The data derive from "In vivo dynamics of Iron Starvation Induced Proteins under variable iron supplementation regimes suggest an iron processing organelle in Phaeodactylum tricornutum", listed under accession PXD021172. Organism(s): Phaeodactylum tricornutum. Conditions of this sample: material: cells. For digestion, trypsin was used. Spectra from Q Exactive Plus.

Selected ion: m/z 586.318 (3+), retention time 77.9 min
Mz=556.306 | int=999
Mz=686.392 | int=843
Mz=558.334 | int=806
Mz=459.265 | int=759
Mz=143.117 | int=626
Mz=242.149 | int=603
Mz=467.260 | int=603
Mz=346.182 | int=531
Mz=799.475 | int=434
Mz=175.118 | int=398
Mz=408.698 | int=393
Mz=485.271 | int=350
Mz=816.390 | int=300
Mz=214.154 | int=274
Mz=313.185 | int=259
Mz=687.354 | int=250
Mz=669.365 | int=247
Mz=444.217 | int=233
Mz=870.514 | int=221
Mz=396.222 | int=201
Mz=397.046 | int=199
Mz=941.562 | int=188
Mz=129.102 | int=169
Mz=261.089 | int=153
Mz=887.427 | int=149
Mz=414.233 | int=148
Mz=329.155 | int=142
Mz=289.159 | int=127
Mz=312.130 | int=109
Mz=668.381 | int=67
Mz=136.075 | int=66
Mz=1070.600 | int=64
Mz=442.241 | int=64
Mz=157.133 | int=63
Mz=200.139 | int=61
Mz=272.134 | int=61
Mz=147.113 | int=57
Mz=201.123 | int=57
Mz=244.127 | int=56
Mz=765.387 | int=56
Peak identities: 143.117 a1 | 175.118 y1 | 214.154 a2 | 242.149 b2 | 244.127 internal AAT | 261.089 internal ME | 272.134 y2-NH3 | 289.159 y2 | 313.185 b3 | 329.155 y3-NH3 | 346.182 y3 | 396.222 b4-H2O | 414.233 b4 | 442.241 y4-NH3 | 459.265 y4 | 467.260 b5-H2O | 485.271 b5 | 556.306 b6 | 558.334 y5 | 669.365 y6-NH3 | 686.392 y6 | 799.475 y7 | 816.390 b8 | 870.514 y8 | 887.427 b9 | 1070.600 y10
Hits:
1. [+57.0215]-IAATAAMEAALQVIGNR, 0.75